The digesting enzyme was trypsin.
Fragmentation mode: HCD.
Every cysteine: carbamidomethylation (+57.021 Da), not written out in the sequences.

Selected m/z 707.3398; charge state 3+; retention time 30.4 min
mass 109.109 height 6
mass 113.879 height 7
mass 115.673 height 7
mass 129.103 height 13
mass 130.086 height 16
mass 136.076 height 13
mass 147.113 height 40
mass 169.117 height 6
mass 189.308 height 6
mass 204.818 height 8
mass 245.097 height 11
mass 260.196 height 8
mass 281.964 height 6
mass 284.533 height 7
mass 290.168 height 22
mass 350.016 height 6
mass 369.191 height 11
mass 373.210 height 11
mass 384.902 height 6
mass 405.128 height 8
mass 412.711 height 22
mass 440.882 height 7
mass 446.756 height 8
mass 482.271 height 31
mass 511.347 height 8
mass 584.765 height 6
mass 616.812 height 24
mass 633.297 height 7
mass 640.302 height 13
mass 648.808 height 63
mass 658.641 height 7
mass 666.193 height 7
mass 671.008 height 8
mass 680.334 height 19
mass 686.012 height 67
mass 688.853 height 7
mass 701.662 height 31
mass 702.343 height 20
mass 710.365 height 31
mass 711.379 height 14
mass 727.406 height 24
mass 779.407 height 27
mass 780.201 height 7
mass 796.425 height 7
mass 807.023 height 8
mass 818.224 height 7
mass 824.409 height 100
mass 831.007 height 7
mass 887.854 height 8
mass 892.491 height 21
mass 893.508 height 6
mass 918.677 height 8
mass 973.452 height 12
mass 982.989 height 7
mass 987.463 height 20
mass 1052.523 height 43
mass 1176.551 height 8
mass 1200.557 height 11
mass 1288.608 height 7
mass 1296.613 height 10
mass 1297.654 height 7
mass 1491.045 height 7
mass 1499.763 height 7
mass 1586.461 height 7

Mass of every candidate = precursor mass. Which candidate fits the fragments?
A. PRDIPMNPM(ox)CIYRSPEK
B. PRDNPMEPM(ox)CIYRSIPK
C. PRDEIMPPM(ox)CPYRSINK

Pick A, PRDIPMNPM(ox)CIYRSPEK. Matched b and y ion counts: 15 for A, 3 for B and 3 for C.

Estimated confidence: secure
Peaks accounted for:
| m/z | ion |
|---|---|
| 147.11 | y1 |
| 373.21 | y3 |
| 779.41 | y6 |
| 892.49 | y7 |
| 446.76 | y7^2 |
| 1052.52 | y8 |
| 1296.61 | y10 |
| 648.81 | y10^2 |
| 369.19 | b3 |
| 482.27 | b4 |
| 290.17 | b5^2 |
| 710.37 | b6 |
| 824.41 | b7 |
| 412.71 | b7^2 |
| 987.46 | b16^2 |
| 129.10 | y1-H2O |
| 130.09 | y1-NH3 |
| 616.81 | y10-CH4SO^2 |
| 640.30 | y10-NH3^2 |
| 686.01 | precursor-CH4SO^3 |
| 701.66 | precursor-NH3^3 |
| 245.10 | internal PM(ox) |
| 405.13 | internal PM(ox)C |
| 136.08 | Y immonium |